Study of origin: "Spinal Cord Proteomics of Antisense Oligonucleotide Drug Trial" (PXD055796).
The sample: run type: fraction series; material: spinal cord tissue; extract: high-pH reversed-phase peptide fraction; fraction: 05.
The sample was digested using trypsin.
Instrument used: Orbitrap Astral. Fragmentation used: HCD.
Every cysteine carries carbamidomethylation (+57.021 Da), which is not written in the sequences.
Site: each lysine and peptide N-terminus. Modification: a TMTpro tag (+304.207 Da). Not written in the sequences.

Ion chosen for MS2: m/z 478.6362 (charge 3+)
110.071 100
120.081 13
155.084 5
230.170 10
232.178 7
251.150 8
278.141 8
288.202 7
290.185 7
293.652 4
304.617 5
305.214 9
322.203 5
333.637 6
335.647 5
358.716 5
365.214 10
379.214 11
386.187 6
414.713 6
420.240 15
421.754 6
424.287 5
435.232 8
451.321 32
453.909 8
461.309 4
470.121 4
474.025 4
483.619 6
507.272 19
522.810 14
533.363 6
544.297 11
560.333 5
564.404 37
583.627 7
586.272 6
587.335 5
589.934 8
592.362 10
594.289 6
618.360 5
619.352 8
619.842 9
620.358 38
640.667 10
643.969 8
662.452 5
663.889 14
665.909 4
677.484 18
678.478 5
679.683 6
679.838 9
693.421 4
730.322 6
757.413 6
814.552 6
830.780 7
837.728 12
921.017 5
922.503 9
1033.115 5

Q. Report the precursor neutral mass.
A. Computed: 1432.887 Da. Method: (m/z − 1.00728) × 3.

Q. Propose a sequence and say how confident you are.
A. DSLHLLK - 99%

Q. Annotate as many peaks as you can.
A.
  110.071 imm H
  251.150 int. LH
  305.214 intact tag
  379.214 b4++
  420.240 b1
  451.321 y1
  507.272 b2
  564.404 y2
  592.362 a3
  620.358 b3
  677.484 y3
  757.413 b4
  814.552 y4

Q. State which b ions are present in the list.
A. b1, b2, b3 and b4.